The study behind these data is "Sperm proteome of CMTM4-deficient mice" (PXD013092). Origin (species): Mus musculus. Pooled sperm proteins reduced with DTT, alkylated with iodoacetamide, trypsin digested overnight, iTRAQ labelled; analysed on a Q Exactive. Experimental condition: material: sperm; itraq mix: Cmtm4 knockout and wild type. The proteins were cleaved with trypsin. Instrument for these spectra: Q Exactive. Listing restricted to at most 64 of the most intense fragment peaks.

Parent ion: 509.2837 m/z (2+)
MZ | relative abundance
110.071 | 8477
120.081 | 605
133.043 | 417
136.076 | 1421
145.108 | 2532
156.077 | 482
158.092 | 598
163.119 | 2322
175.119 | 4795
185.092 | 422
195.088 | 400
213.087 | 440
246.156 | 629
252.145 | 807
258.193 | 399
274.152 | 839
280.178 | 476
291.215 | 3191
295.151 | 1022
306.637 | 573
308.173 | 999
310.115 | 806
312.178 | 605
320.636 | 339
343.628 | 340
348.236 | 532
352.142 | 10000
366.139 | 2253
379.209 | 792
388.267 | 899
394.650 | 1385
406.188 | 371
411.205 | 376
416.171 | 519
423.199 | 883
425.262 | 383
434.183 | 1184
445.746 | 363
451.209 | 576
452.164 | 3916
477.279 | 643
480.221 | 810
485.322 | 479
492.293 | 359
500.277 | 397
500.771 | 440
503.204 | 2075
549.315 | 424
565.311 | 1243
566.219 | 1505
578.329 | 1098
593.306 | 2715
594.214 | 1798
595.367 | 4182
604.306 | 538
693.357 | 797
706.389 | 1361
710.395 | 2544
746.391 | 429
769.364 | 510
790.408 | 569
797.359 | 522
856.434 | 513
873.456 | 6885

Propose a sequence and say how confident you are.
(itraq4)-YN(deam)GLIHR
Conf.: 99%

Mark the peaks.
H immonium (110.07); y1 (175.12); y5 (595.37); b4 (593.31); y6 (710.40); whole tag (145.11); Y immonium (136.08); b5 (706.39); a4 (565.31); y2-NH3 (295.15); b1 (308.17); b2 (423.20); b3 (480.22); y2 (312.18); y1-NH3 (158.09); a1 (280.18); precursor-NH3 2+ (500.77); precursor-H2O 2+ (500.28); y3 (425.26)

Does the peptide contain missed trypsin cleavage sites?
None present.

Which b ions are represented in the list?
b1, b2, b3, b4 and b5.